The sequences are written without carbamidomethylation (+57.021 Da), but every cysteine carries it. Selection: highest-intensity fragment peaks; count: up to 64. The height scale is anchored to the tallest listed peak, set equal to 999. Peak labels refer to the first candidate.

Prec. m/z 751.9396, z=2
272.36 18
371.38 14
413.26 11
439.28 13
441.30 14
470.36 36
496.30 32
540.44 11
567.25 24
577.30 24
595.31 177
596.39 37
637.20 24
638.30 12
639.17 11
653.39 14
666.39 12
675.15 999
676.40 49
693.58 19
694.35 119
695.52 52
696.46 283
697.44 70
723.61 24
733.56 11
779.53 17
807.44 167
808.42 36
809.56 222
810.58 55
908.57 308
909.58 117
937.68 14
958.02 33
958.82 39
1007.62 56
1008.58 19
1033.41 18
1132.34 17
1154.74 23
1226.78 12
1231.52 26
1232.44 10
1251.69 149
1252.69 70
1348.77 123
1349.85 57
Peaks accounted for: {"y4": 470.36, "y6": 696.46, "y7": 809.56, "y8": 908.57, "y9": 1007.62, "y10": 1154.74, "y11": 1251.69, "y12": 1348.77, "y12 2+": 675.15, "y13 2+": 723.61, "b5": 496.30, "b6": 595.31, "b7": 694.35, "b8": 807.44, "b6-H2O": 577.30, "a6": 567.25, "b6 isotope": 596.39, "b7 isotope": 695.52, "y6 isotope": 697.44, "b8 isotope": 808.42, "y7 isotope": 810.58, "y8 isotope": 909.58, "y9 isotope": 1008.58, "y11 isotope": 1252.69, "y12 isotope": 1349.85}
First choice: GPPPFVVIPEVVPR
Estimated confidence: 99%
PTMs: none
Chemical formula: C73H115N17O17
Calculated mass: 1501.8657 Da
Error: -0.7 ppm
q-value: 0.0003
Precursor neutral mass: 1501.865 Da
Residues the ladder does not order: P9-E10, V11-R14

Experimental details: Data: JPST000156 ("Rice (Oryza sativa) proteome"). Sampled organism(s): Oryza sativa. Conditions of this sample: material: undifferentiated cultured cells; extract: tryptic digest. Digest: trypsin. Which instrument? LTQ Orbitrap. Low-resolution MS/MS; allow 0.5 m/z on fragment masses.